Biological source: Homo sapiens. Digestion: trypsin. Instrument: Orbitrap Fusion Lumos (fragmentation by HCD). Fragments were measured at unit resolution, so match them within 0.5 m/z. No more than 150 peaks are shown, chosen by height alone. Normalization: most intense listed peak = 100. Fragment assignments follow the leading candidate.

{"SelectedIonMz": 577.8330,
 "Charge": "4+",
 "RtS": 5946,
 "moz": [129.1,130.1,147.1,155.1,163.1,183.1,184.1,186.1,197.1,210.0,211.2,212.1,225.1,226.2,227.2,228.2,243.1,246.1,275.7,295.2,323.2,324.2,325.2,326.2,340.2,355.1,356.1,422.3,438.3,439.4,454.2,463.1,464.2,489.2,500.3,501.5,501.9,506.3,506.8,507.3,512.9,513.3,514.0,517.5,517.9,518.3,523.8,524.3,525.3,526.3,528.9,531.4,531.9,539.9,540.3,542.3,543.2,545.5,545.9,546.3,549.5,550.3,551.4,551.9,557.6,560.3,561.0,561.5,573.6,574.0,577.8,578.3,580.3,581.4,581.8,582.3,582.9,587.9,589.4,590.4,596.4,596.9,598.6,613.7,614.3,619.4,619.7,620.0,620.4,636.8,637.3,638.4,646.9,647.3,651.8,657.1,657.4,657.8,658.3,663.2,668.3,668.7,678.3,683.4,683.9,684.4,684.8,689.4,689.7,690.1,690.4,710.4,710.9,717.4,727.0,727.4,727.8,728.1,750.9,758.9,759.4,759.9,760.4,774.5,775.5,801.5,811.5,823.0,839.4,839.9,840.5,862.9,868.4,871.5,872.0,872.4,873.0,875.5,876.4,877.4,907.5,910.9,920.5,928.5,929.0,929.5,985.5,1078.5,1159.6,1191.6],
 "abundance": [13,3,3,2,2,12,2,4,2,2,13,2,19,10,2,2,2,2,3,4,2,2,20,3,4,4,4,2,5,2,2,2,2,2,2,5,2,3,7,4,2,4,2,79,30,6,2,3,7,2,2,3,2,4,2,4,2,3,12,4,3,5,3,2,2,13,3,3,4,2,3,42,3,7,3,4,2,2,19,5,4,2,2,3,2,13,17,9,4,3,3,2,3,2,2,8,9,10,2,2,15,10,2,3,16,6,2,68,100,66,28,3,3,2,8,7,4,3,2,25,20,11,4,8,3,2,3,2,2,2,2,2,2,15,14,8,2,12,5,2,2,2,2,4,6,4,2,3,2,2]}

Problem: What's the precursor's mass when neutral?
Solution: (m/z − 1.00728) × 4 = 2307.303 Da.

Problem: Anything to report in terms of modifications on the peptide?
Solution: Yes, record acetylation on the N-terminus and oxidation on M19.

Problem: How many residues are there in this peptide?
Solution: 21 residues in total.

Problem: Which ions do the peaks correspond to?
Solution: [(689.7, "y19^3+"), (758.9, "y14^2+ or b14-H2O^2+"), (225.1, "b2-H2O"), (589.4, "y5"), (619.7, "y17^3+"), (872.0, "y16^2+"), (129.1, "y1-H2O"), (875.5, "y8"), (657.4, "y18^3+"), (590.4, "y5 iso1"), (876.4, "y8 iso1"), (340.2, "b3"), (147.1, "y1"), (243.1, "b2")]

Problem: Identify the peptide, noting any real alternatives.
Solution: [Acetyl]-SLPLNPKPFLNGLTGKPVM[Oxidation]VK
How sure: confident

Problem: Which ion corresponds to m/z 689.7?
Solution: Assignment for m/z 689.7: y19^3+, i.e. the last 19 residues (PLNPKPFLNGLTGKPVMVK), charge 3+.

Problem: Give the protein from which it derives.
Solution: Small nuclear ribonucleoprotein F (SNRPF, P62306), residues 2 to 22.